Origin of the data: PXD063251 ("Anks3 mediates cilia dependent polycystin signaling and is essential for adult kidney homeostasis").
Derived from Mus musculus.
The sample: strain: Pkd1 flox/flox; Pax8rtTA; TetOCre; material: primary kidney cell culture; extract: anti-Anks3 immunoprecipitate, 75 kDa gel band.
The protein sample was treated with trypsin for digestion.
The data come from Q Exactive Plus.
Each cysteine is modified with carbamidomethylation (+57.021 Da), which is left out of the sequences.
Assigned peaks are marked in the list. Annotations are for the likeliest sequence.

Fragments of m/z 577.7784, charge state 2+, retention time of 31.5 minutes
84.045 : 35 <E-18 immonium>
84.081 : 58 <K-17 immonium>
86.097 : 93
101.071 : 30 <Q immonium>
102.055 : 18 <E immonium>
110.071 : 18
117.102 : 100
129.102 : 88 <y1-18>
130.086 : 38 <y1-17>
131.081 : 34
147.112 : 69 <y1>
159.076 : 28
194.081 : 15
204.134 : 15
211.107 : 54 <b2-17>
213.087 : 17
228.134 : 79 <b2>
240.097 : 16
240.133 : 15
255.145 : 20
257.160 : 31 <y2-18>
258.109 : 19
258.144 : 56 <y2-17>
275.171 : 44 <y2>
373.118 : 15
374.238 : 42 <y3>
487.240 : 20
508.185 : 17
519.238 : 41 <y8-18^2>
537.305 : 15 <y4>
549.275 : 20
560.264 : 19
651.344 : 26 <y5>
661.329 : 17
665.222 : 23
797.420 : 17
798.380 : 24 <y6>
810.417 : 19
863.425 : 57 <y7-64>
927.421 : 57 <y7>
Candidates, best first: {"VQEM(ox)NYVQK": 0.99}
Modified residues: oxidation on M4
Chemical formula: C49H79N13O17S
Calculated mass: 1153.5438 Da
Error: -1.3 ppm
Source protein: Long-chain-fatty-acid--CoA ligase 4 (Acsl4, Q9QUJ7)
Protein positions: 389-397
Stretches of unproven order: V1-Q2